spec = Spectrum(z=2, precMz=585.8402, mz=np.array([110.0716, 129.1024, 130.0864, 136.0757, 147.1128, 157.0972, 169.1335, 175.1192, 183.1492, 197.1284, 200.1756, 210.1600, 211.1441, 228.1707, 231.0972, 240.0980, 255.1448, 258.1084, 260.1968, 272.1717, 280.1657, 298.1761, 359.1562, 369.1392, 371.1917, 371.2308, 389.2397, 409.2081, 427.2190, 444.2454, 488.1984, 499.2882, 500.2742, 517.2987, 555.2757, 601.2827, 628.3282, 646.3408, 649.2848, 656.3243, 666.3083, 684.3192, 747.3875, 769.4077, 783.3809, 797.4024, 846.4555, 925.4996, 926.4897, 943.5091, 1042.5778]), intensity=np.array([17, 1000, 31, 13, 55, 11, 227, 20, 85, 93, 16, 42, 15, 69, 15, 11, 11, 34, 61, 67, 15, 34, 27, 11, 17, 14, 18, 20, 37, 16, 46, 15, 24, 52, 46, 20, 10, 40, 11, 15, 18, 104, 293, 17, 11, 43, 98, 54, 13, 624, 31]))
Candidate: KVPVTEQELK - 99%
Modifications: none | Formula: C52H91N13O17 | Calculated mass: 1169.6656 Da | Precursor mass error: +0.2 ppm | Intensity explained: 89% | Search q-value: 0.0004 | Order not fixed by the main ion series: none
Marked peaks:
129.1024 → y_1-18
130.0864 → y_1-17
147.1128 → y_1
169.1335 → internal-VP-28
197.1284 → internal-VP
200.1756 → a_2
210.1600 → b_2-18
211.1441 → b_2-17
228.1707 → b_2
231.0972 → internal-TE
240.0980 → internal-EQ-18
258.1084 → internal-EQ
260.1968 → y_2
280.1657 → internal-PVT-18
298.1761 → internal-PVT
359.1562 → internal-TEQ
371.1917 → internal-QEL
371.2308 → y_3-18
389.2397 → y_3
427.2190 → internal-PVTE
488.1984 → internal-TEQE
499.2882 → y_4-18
500.2742 → y_4-17
517.2987 → y_4
555.2757 → internal-PVTEQ
628.3282 → y_5-18
646.3408 → y_5
684.3192 → internal-PVTEQE
747.3875 → y_6
846.4555 → y_7
925.4996 → y_8-18
926.4897 → y_8-17
943.5091 → y_8
1042.5778 → y_9

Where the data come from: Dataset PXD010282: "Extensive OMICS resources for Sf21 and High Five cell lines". Species in the dataset: Spodoptera frugiperda and Trichoplusia ni. Cleavage enzyme: trypsin. Multiply charged fragments may be listed at their singly charged m/z, since the data were charge-deconvoluted.